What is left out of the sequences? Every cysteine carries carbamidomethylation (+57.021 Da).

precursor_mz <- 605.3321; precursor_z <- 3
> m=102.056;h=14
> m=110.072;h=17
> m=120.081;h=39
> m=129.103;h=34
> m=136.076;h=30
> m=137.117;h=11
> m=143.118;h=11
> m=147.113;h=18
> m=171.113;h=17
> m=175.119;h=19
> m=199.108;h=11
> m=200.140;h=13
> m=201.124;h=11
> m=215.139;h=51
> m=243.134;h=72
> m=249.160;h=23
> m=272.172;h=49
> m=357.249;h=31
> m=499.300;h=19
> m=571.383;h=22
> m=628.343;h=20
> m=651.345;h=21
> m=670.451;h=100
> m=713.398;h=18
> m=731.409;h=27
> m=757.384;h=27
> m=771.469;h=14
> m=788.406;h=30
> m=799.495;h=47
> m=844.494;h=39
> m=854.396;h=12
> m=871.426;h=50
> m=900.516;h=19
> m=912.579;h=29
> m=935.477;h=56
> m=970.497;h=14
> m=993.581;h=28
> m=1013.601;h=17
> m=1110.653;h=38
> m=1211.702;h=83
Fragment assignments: 175.119: y1 +R; 272.172: y2 +P; 499.300: y4 +NI; 628.343: y5 +E; 757.384: y6 +E; 871.426: y7 +N; 970.497: y8 +V; 731.409: b7; 844.494: b8 +I; 854.396: y7-NH3; 713.398: b7-H2O; 102.056: Imm-E; 120.081: Imm-F
Proposed peptide: KLFGSPTIVNEENIPR
Est. probability: 99%
PTMs: none
Calculated mass: 1812.9734 Da
Precursor error: +0.6 ppm
Backbone bonds with an ion: 8 of 15
Protein match: MYB binding protein 1a (MYBBP1A, A0A8V1AI99)
Location: 233-248
Order not shown by the fragments: K1-T7, N13-I14

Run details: This one is from Gallus gallus. Conditions of this sample: material: mitotic chromosome scaffold; silac mix: SMC2 on versus SMC2 off. Digestion: trypsin. Instrument used: LTQ Orbitrap Velos.